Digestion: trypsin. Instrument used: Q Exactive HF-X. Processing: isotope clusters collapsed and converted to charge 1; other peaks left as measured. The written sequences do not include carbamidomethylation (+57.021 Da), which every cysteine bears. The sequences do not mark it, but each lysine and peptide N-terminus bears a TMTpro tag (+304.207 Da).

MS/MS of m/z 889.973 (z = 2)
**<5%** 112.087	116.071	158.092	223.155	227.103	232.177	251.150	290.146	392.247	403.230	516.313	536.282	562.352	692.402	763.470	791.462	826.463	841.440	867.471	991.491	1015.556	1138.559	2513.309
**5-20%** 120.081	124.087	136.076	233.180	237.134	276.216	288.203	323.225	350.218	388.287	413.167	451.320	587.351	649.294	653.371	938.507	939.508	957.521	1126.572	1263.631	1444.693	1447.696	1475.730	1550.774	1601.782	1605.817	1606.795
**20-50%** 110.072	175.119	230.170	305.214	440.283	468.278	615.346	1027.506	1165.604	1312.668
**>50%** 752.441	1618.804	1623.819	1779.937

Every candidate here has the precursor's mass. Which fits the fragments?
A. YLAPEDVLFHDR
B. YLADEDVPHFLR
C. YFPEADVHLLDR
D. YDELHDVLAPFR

YFPEADVHLLDR, option C. The matched b and y ions number 3 for A, 3 for B, 14 for C and 2 for D.

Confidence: near certain, 99%
Ions assigned: {"175.119": "y1", "290.146": "y2", "403.230": "y3", "516.313": "y4", "653.371": "y5", "752.441": "y6", "867.471": "y7", "938.507": "y8", "468.278": "b1", "615.346": "b2", "841.440": "b4", "1027.506": "b6", "1126.572": "b7", "1263.631": "b8", "158.092": "y1-NH3", "440.283": "a1", "587.351": "a2", "350.218": "internal VHL", "413.167": "internal PEAD", "649.294": "internal PEADVH", "110.072": "imm(H)", "112.087": "imm(R-NH3)", "120.081": "imm(F)", "136.076": "imm(Y)", "305.214": "cleaved tag"}